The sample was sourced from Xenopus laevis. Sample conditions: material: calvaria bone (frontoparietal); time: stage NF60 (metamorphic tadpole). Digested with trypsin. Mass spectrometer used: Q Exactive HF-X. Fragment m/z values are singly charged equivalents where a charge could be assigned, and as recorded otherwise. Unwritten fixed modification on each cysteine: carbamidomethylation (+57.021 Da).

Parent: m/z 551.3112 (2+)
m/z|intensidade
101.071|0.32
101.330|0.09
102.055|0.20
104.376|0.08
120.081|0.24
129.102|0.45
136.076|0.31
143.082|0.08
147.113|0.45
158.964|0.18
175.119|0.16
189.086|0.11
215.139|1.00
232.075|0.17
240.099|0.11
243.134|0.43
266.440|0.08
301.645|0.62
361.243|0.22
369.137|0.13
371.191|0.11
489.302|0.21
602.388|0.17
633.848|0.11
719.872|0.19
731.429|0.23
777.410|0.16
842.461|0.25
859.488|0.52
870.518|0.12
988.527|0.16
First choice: IEQELQTIK (confidence 0.99)
Modifications: none; Error: +0.1 ppm; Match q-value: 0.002; Precursor neutral mass: 1100.608 Da; Residues whose order the peaks leave open: T7-I8
Fragment matches: y1 at 147.113, y3 at 361.243, y4 at 489.302, y5 at 602.388, y6 at 731.429, y7 at 859.488, y8 at 988.527, b2 at 243.134, b3 at 371.191, y1-H2O at 129.102, y7-NH3 at 842.461, a2 at 215.139, Imm-Q at 101.071, Imm-E at 102.055